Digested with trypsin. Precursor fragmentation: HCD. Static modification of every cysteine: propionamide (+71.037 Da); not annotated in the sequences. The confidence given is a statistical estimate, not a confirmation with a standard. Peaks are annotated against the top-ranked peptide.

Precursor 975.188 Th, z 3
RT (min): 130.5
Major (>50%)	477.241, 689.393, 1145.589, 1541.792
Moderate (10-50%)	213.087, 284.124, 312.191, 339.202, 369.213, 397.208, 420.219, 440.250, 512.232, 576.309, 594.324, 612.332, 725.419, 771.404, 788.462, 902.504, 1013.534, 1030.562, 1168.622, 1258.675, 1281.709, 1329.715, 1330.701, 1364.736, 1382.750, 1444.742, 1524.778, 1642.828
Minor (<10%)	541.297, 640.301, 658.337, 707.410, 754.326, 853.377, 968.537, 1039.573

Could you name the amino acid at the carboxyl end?
R, arginine.

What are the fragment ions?
1541.792 [y15], 477.241 [y5], 1145.589 [y11], 689.393 [y7], 576.309 [y6], 1382.750 [b13], 1030.562 [y10], 902.504 [y9], 284.124 [internal-PDA], 1258.675 [y12], 788.462 [y8], 725.419 [b7], 1281.709 [b12], 512.232 [internal-PDAID], 1329.715 [y13], 771.404 [y15^2], 213.087 [internal-PD], 1168.622 [b11], 612.332 [b6], 440.250 [b4], 1364.736 [b13-H2O], 1013.534 [y10-NH3], 339.202 [internal-PIQ], 420.219 [y4], 1444.742 [y14], 397.208 [internal-PDAI], 312.191 [b3], 1642.828 [y16], 1524.778 [y15-NH3], 594.324 [b6-H2O], 541.297 [b5], 968.537 [b9], 707.410 [b7-H2O], 1039.573 [b10]

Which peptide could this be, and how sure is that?
TPIQTALKDAELTPDAIDQNVLVGGSTR
ID confidence: 99%
Alternatives: none found

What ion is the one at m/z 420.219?
The ion y4 gives the peak at m/z 420.219; it corresponds to the last 4 residues (GSTR), charge 1+.

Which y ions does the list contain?
y4, y5, y6, y7, y8, y9, y10, y11, y12, y13, y14, y15 and y16.